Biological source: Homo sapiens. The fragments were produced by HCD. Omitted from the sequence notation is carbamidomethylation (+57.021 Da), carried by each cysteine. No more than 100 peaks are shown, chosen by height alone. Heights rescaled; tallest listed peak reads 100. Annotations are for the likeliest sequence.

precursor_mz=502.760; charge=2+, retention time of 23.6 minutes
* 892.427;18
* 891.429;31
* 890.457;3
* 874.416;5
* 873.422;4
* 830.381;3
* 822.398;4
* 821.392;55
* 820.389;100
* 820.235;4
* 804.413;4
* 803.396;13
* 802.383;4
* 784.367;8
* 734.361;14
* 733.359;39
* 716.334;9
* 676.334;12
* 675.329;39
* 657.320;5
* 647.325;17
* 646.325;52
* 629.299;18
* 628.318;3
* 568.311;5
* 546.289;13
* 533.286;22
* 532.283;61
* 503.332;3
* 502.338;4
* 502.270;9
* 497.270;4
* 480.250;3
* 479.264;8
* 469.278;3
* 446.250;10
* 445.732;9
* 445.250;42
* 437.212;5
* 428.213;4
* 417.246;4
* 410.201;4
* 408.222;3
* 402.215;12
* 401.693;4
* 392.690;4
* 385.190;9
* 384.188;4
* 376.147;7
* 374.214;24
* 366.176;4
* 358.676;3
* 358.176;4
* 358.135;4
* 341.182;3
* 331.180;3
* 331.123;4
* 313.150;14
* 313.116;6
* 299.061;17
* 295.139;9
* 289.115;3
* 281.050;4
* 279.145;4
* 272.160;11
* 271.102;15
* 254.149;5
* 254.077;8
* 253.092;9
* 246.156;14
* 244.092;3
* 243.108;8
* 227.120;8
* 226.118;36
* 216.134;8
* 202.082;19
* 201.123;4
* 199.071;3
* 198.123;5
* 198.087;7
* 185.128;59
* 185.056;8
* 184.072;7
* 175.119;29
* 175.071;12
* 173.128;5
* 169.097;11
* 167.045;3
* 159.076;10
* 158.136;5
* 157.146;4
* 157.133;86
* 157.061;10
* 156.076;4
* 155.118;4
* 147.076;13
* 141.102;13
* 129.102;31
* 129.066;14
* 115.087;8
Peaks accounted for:
ion	m/z
y1	175.119
y2	246.156
y3	374.214
y4	445.250
y5	532.283
y6	646.325
y7	733.359
y8	820.389
y9	891.429
b2	185.128
b3	272.160
y6-18	628.318
y6-17	629.299
y7-17	716.334
y7-18^2	358.176
y8-18	802.383
y8-18^2	401.693
y9-18	873.422
y9-18^2	437.212
b3-18	254.149
b4-18	341.182
a2	157.133
SS-28 internal	147.076
SS-18 internal	157.061
AS internal	159.076
SS internal	175.071
SN-18 internal	184.072
SN internal	202.082
SSN-18 internal	271.102
SSN internal	289.115
SSNS internal	376.147
a2+i	158.136
y7-18^2+i	358.676
y4+i	446.250
y5+i	533.286
y6+i	647.325
y7+i	734.361
y8+i	821.392
y8+2i	822.398
y9+i	892.427
Sequences that fit: {"LASSNSAQAR": 0.99}
Elemental formula: C39H69N15O16
Theoretical neutral mass: 1003.5047 Da
Cleavages seen: 9 of 9
Organism: Homo sapiens
Precursor neutral mass: 1003.505 Da